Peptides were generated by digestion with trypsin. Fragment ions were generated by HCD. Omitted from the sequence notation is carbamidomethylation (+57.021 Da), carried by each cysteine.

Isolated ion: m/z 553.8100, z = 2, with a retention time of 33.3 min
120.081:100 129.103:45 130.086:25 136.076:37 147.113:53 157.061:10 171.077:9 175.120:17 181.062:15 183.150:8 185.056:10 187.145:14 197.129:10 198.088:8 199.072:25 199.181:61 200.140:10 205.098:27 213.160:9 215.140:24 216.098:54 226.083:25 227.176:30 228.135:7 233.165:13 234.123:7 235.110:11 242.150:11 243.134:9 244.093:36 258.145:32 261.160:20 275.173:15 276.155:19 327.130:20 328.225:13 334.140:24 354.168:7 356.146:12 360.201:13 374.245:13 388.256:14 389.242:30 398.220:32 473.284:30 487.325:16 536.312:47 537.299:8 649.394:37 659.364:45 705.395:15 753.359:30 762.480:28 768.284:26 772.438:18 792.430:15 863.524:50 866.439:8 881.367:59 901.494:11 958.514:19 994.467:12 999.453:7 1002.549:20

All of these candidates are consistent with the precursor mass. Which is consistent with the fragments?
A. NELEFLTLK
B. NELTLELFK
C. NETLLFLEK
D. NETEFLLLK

C
Matching the b and y ions to the spectrum gives 3 for A, 5 for B, 8 for C and 4 for D.

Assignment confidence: 0.99
Peak identities: 147.113 -> y1, 276.155 -> y2, 389.242 -> y3, 536.312 -> y4, 649.394 -> y5, 762.480 -> y6, 863.524 -> y7, 244.093 -> b2, 129.103 -> y1-H2O, 130.086 -> y1-NH3, 258.145 -> y2-H2O, 226.083 -> b2-H2O, 327.130 -> b3-H2O, 216.098 -> a2, 328.225 -> TLL internal, 374.245 -> LLF internal, 120.081 -> imm F
Likely also present: LFHPEEISSMVLQK, 3+, precursor 553.29. Ions: 261.160 -> b2, 275.173 -> y2, 388.256 -> y3, 398.220 -> b3, 487.325 -> y4, 705.395 -> y6, 753.359 -> b6, 792.430 -> y7, 866.439 -> b7